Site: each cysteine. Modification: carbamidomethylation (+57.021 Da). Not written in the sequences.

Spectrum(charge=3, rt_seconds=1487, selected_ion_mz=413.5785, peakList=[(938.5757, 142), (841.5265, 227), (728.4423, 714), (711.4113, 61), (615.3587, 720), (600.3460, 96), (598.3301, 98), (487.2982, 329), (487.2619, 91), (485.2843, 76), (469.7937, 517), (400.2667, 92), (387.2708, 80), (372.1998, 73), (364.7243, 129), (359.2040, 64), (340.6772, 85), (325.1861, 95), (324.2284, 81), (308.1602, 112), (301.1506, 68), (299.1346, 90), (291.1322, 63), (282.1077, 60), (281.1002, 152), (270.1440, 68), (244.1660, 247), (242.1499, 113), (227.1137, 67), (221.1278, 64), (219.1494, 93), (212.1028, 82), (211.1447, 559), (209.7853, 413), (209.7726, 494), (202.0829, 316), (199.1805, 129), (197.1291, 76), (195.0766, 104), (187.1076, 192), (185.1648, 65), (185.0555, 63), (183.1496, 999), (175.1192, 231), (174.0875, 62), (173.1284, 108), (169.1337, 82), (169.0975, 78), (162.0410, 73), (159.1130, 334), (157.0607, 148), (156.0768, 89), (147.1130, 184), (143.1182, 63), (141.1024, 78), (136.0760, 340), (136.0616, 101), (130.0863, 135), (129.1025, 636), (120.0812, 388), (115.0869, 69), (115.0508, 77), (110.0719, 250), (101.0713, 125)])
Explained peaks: 147.1130 -> y1 | 244.1660 -> y2 | 400.2667 -> y3 | 487.2982 -> y4 | 615.3587 -> y5 | 728.4423 -> y6 | 364.7243 -> y6++ | 841.5265 -> y7 | 938.5757 -> y8 | 469.7937 -> y8++ | 187.1076 -> b2 | 301.1506 -> b3 | 129.1025 -> y1-H2O | 130.0863 -> y1-NH3 | 598.3301 -> y5-NH3 | 711.4113 -> y6-NH3 | 169.0975 -> b2-H2O | 159.1130 -> a2 | 299.1346 -> int. SNP | 324.2284 -> int. PLI | 325.1861 -> int. NPL | 372.1998 -> int. QSR | 485.2843 -> int. IQSR | 101.0713 -> immonium Q
What it could be:
1. VSNPLIQSRPK (confidence 99%)
Precursor mass error: -0.5 ppm
Intensity explained: 45%
Bond coverage: 9 of 10
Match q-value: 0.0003
Observed mass: 1237.714 Da
Order not fixed by the main ion series: V1-S2

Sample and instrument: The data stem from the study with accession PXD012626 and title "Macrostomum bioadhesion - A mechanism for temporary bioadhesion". Organism: Macrostomum lignano. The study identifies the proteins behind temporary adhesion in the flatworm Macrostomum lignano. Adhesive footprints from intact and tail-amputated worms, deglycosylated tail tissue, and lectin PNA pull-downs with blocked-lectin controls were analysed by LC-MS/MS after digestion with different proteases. The sample: strain: DV1. Cleaved with trypsin. Spectra from Q Exactive, fragmentation method HCD.